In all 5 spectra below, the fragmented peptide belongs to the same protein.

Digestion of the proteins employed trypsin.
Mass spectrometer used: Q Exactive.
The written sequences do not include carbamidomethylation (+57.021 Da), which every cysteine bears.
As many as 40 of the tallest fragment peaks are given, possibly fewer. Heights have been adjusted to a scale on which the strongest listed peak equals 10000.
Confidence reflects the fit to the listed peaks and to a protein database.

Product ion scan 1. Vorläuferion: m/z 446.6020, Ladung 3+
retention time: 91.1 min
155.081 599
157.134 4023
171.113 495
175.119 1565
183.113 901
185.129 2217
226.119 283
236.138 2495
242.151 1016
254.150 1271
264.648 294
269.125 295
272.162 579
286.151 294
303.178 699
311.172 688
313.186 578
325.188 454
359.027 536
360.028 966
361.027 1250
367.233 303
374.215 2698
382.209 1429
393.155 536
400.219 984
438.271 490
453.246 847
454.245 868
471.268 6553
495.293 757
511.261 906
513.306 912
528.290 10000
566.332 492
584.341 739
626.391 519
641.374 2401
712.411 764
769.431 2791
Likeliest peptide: ALISALGALGPAQR
Posterior probability: 0.98
Alternative assignments: -
Peak annotations: internal GP (155.081); a2 (157.134); internal LG (171.113); y1 (175.119); b2 (185.129); internal GPA (226.119); y4 2+ (236.138); internal ALG (242.151); internal ISA-H2O (254.150); y5 2+ (264.648); internal ISA (272.162); y2-NH3 (286.151); y2 (303.178); internal ALGA (313.186); b4-H2O (367.233); y3 (374.215); b5-H2O (438.271); y4-NH3 (454.245); y4 (471.268); y5-NH3 (511.261); y5 (528.290); b7 (626.391); y6 (641.374); y7 (712.411); y8 (769.431)

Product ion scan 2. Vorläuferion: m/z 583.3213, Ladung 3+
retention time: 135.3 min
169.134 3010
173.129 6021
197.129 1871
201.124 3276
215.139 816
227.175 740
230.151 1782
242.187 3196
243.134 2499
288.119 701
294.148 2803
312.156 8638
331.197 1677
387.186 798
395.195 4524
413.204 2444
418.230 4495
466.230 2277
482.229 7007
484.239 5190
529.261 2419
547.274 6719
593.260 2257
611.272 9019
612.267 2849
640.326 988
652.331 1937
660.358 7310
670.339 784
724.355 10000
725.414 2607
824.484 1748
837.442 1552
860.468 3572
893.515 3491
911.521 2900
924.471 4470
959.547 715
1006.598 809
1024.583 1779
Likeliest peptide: LKPVDTAVSIIESTM(+15.99)K
Posterior probability: 0.99
Alternative assignments: -
Peak annotations: internal PV-CO (169.134); internal SI-CO (173.129); internal PV (197.129); internal SI (201.124); internal IE-CO (215.139); internal II (227.175); y2-CH4SO (230.151); b2 (242.187); internal IE (243.134); internal DTA (288.119); y2 (294.148); internal PVD (312.156); y3-CH4SO (331.197); internal VDTA (387.186); y3 (395.195); internal PVDT (413.204); y4-CH4SO (418.230); y4 (482.229); internal PVDTA (484.239); y5-CH4SO (547.274); y5-H2O (593.260); y5 (611.272); y6-CH4SO (660.358); y6 (724.355); b7 (725.414); b8 (824.484); y7 (837.442); y8-CH4SO (860.468); b9-H2O (893.515); b9 (911.521); y8 (924.471); y9-CH4SO (959.547); b10-H2O (1006.598)

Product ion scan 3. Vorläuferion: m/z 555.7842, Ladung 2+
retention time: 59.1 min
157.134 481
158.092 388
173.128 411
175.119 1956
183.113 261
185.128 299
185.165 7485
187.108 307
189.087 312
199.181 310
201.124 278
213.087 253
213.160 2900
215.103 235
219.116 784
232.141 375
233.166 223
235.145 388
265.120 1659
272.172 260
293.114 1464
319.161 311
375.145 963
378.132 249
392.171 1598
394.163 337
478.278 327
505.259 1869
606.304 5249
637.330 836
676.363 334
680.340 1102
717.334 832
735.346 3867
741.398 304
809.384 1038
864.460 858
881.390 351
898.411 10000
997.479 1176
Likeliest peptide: LVYETLCGR
Posterior probability: 0.99
Alternative assignments: -
Peak annotations: y1-NH3 (158.092); y1 (175.119); a2 (185.165); b2 (213.160); y2 (232.141); internal YE-CO (265.120); internal YE (293.114); y3-NH3 (375.145); y3 (392.171); internal YET (394.163); y6-H2O (717.334); y6 (735.346); y7-NH3 (881.390); y7 (898.411); y8 (997.479)

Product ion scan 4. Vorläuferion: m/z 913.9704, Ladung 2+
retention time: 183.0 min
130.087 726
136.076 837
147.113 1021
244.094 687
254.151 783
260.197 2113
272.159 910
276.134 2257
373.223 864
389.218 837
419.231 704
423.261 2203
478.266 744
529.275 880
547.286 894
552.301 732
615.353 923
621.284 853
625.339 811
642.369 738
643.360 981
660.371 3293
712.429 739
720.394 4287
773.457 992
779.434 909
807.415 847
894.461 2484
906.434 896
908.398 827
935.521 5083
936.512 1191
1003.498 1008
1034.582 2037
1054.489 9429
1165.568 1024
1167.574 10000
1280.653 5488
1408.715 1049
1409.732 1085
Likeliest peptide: LGTFQLICSSPAEYLK
Posterior probability: 0.99
Alternative assignments: -
Peak annotations: y1-NH3 (130.087); Imm-Y (136.076); y1 (147.113); b3-H2O (254.151); y2 (260.197); b3 (272.159); internal FQ (276.134); internal FQL (389.218); b4 (419.231); y3 (423.261); b5-H2O (529.275); b5 (547.286); y4 (552.301); b6-H2O (642.369); b6 (660.371); y6 (720.394); b7 (773.457); y8 (894.461); b9-NH3 (1003.498); y9 (1054.489); y10 (1167.574); y11 (1280.653); y12 (1408.715)

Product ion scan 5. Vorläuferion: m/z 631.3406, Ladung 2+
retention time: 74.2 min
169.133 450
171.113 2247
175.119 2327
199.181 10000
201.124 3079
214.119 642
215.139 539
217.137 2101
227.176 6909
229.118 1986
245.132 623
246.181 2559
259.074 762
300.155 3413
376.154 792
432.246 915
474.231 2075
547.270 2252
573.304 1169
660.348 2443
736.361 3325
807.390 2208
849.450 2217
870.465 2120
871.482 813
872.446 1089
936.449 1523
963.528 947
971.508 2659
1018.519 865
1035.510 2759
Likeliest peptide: LIVEM(+15.99)IDADVK
Posterior probability: 0.99
Alternative assignments: -
Peak annotations: a2 (199.181); internal VE-CO (201.124); b2 (227.176); internal VE (229.118); y2 (246.181); internal IDA (300.155); internal VEM(+15.99) (376.154); y4 (432.246); y5 (547.270); y6 (660.348); y7 (807.390); y8 (936.449); y9-CH4SO (971.508); y9 (1035.510)

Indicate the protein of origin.
Ca2+-dependent membrane-binding protein annexin (THAPSDRAFT_268316, B8BV10, Thalassiosira pseudonana).

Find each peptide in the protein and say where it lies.
ALISALGALGPAQR (41-54), LVYETLCGR (113-121), LGTFQLICSSPAEYLK (194-209), LKPVDTAVSIIESTMK (247-262), LIVEMIDADVK (312-322).

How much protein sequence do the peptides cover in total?
Covered residues: 66/323 (20%).